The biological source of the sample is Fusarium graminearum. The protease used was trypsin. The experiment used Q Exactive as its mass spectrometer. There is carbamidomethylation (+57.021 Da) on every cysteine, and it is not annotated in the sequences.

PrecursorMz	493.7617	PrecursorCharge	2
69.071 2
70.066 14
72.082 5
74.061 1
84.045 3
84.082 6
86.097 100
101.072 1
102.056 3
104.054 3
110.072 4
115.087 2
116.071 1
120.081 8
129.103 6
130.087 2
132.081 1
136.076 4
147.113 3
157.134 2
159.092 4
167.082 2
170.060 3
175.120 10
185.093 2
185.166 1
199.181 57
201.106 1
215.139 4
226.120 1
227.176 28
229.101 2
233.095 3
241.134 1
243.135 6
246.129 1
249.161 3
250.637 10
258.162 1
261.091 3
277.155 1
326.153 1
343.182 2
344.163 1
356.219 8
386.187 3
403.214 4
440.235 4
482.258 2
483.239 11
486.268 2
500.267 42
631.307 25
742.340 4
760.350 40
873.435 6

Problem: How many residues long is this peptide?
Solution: It contains 8 residues.

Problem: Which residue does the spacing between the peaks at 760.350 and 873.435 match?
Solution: Gap of 113.085 observed, consistent with residue mass 113.084 for leucine or isoleucine (L/I).

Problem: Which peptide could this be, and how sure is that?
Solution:
* LLEMPPMR	confident, 99%

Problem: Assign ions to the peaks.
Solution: {"175.120": "y1", "403.214": "y3", "500.267": "y4", "250.637": "y4++", "631.307": "y5", "760.350": "y6", "873.435": "y7", "227.176": "b2", "356.219": "b3", "386.187": "y3-NH3", "482.258": "y4-H2O", "483.239": "y4-NH3", "742.340": "y6-H2O", "199.181": "a2", "201.106": "int. MP-CO", "215.139": "int. LE-CO", "229.101": "int. MP", "233.095": "int. EM-CO", "243.135": "int. LE", "261.091": "int. EM", "326.153": "int. MPP", "70.066": "imm(P)", "84.045": "imm(E-H2O)", "86.097": "imm(L/I)", "102.056": "imm(E)", "104.054": "imm(M)"}

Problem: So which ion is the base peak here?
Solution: m/z: 86.097 | Ion: imm(L/I) | Description: the immonium ion of leucine or isoleucine

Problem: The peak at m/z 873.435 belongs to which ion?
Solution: The annotation at m/z 873.435 is y7, which stands for the last 7 residues (LEMPPMR), charge 1+.

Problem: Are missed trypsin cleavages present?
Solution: Missed cleavages: none.